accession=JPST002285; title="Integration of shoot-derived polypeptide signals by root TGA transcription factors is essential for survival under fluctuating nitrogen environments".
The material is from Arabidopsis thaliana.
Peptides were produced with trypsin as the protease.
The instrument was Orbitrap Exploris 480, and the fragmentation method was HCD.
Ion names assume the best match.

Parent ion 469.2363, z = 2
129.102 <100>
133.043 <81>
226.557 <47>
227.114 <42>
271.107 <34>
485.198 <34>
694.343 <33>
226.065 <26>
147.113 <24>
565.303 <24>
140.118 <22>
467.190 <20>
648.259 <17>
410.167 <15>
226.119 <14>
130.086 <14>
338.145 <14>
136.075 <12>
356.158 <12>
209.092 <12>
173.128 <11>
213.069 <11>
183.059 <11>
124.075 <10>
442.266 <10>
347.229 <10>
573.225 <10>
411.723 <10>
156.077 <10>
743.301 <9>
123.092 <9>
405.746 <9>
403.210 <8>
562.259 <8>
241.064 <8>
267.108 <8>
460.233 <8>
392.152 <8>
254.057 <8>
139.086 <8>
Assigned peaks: y(1) (147.113); y(3) (347.229); y(5) (565.303); y(6) (694.343); y(7)^2 (411.723); y(1)-18 (129.102); y(1)-17 (130.086); y(7)-17^2 (403.210); b(2)-18 (226.119); precursor-18^2 (460.233)
Top candidate: DKESMSLK (prob. 99%)
Formula: C38H68N10O15S
Theoretical neutral mass: 936.4586 Da
Stretches of unproven order: S4-M5, S6-L7